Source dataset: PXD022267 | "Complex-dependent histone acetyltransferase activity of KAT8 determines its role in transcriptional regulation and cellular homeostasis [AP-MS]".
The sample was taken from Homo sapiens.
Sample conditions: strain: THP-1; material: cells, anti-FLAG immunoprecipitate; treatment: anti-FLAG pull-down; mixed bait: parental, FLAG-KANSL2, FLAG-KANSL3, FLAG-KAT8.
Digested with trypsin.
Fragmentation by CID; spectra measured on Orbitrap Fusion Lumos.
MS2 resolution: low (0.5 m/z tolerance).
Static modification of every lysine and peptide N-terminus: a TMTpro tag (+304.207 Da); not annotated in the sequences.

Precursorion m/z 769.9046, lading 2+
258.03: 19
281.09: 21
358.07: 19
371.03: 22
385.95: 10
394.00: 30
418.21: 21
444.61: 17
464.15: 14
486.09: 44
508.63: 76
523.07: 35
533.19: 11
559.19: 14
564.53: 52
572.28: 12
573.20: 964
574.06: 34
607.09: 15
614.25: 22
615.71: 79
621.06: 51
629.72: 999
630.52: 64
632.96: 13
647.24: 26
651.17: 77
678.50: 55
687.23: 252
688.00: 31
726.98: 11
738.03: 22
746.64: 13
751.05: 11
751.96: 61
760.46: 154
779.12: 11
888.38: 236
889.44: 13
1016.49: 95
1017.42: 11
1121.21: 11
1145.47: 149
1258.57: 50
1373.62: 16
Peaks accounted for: 888.38: b5 | 760.46: b4 | 1145.47: b7 | 1016.49: b6 | 651.17: y5 | 1258.57: b8 | 523.07: y4 | 394.00: y3 | 647.24: b3 | 281.09: y2 | 418.21: b1 | 1373.62: b9 | 889.44: b5 13C | 533.19: b2 | 1017.42: b6 13C
Best match: LDNLQQEIDF, 99%
Modified residues: only the fixed ones
Theoretical neutral mass: 1537.7949 Da
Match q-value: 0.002
Protein's organism: Homo sapiens
Measured neutral mass: 1537.795 Da
Residues whose order the peaks leave open: none